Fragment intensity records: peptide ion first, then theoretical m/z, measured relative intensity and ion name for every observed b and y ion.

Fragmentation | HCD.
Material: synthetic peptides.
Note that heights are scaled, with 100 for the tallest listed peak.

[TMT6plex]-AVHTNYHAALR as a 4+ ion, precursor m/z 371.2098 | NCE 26
175.119[32%] y1
215.642[7%] y4++
269.171[22%] b3++
284.172[17%] y5++
288.203[24%] y2
301.207[25%] b1
319.695[12%] b4++
351.521[20%] b7+++
359.240[69%] y3
361.521[8%] y9+++
365.703[10%] y6++
375.200[7%] b8+++
376.716[47%] b5++
400.276[70%] b2
422.725[8%] y7++
430.277[100%] y4
458.248[44%] b6++
473.249[35%] y8++
526.777[12%] b7++
537.335[6%] b3
541.778[4%] y9++
562.296[3%] b8++
567.336[17%] y5
730.399[9%] y6
752.425[5%] b5
915.489[5%] b6

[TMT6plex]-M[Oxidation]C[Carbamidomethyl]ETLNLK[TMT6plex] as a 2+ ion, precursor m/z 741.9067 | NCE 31
376.276[100%] y1
377.206[41%] b1
489.360[44%] y2
537.236[11%] b2
603.403[60%] y3
666.279[31%] b3
716.487[40%] y4
767.327[17%] b4
817.534[61%] y5
880.411[23%] b5
946.577[27%] y6
994.453[24%] b6
1106.608[68%] y7
1107.538[33%] b7

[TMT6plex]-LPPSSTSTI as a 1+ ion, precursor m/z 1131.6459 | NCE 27
343.254[14%] b1
440.307[4%] b2
624.392[2%] b4
692.346[2%] y7
711.424[2%] b5
789.399[100%] y8
812.472[3%] b6
899.504[3%] b7
1000.551[4%] b8

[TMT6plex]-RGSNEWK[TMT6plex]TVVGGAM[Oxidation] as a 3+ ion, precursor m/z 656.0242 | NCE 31
166.053[100%] y1
237.090[15%] y2
294.112[7%] y3
351.133[11%] y4
387.209[11%] b5++
450.202[11%] y5
530.325[11%] b3
658.877[7%] b7++
709.401[19%] b8++
758.935[37%] b9++
808.470[33%] b10++
836.980[15%] b11++
865.491[30%] b12++
901.010[15%] b13++

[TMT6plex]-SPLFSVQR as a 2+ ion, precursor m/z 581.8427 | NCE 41
175.119[100%] y1
303.178[13%] y2
317.202[79%] b1
402.246[7%] y3
414.255[4%] b2
489.278[13%] y4
527.339[71%] b3
636.346[21%] y5
674.407[54%] b4
749.430[11%] y6
761.440[60%] b5
846.483[68%] y7
860.508[10%] b6

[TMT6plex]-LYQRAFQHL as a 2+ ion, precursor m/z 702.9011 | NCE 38
269.161[100%] y2
343.254[48%] b1
395.742[16%] b4++
397.219[4%] y3
431.261[8%] b5++
504.795[12%] b6++
506.318[24%] b2
544.288[4%] y4
568.824[68%] b7++
615.325[20%] y5
634.376[16%] b3
637.354[68%] b8++
771.426[8%] y6
790.477[12%] b4
899.485[8%] y7
1008.583[20%] b6
1062.548[44%] y8
1136.641[40%] b7

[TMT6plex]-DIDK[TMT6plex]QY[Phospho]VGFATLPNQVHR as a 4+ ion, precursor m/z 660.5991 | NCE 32
175.119[7%] y1
312.178[6%] y2
327.178[1%] y5++
345.197[3%] b1
375.704[52%] y6++
411.246[6%] y3
432.246[6%] y7++
465.787[3%] b4++
518.288[2%] y9++
529.816[15%] b5++
539.305[7%] y4
573.308[5%] b3
651.331[24%] b6++
653.348[12%] y5
700.865[25%] b7++
729.376[54%] b8++
750.401[100%] y6
802.910[30%] b9++
838.428[24%] b10++
863.485[7%] y7
888.952[9%] b11++
945.494[3%] b12++
964.532[6%] y8
1035.569[2%] y9

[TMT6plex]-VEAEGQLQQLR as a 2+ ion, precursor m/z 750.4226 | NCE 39
175.119[80%] y1
288.203[14%] y2
329.239[84%] b1
416.262[16%] y3
458.281[70%] b2
529.318[37%] b3
544.320[16%] y4
657.404[16%] y5
658.361[58%] b4
715.382[28%] b5
785.463[4%] y6
842.484[58%] y7
843.441[100%] b6
956.525[34%] b7
971.527[17%] y8
1042.564[41%] y9
1084.584[21%] b8
1171.607[55%] y10
1212.642[8%] b9

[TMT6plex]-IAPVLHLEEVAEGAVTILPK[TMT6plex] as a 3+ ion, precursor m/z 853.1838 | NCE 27
343.254[3%] b1
376.276[9%] y1
430.781[7%] b6++
473.328[100%] y2
487.323[6%] b7++
551.845[12%] b8++
586.413[50%] y3
610.413[2%] b4
616.366[34%] b9++
665.900[51%] b10++
699.497[21%] y4
701.419[37%] b11++
723.497[5%] b5
765.940[61%] b12++
794.451[53%] b13++
800.544[47%] y5
829.969[100%] b14++
860.556[3%] b6
879.504[66%] b15++
899.613[24%] y6
930.027[31%] b16++
970.650[5%] y7
986.569[6%] b17++
1027.671[16%] y8
1043.111[18%] b18++
1156.714[8%] y9
1227.751[7%] y10

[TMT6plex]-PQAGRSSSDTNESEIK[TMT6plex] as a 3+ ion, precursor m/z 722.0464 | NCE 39
370.224[8%] b5++
376.276[56%] y1
413.740[3%] b6++
455.282[11%] b2
457.256[2%] b7++
489.360[32%] y2
500.772[2%] b8++
526.319[8%] b3
558.286[100%] b9++
583.340[4%] b4
608.810[5%] b10++
618.402[14%] y3
665.831[13%] b11++
705.434[32%] y4
730.352[21%] b12++
773.868[10%] b13++
819.910[4%] y13++
834.477[8%] y5
838.390[26%] b14++
855.429[5%] y14++
894.932[10%] b15++
919.458[4%] y15++
948.520[6%] y6
1049.568[24%] y7
1115.564[7%] b9

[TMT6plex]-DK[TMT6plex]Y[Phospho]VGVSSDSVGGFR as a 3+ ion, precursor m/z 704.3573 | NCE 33
175.119[49%] y1
345.197[29%] b1
351.731[9%] b2++
436.230[11%] y4
473.246[20%] b3++
522.780[47%] b4++
535.299[7%] y5
551.291[37%] b5++
600.825[48%] b6++
622.331[68%] y6
644.341[13%] b7++
737.358[10%] y7
745.371[100%] b9++
788.887[15%] b10++
824.390[22%] y8
866.932[9%] b12++
883.937[28%] y14++
895.442[14%] b13++
911.422[35%] y9
968.977[25%] b14++
1067.512[28%] y11
1166.580[6%] y12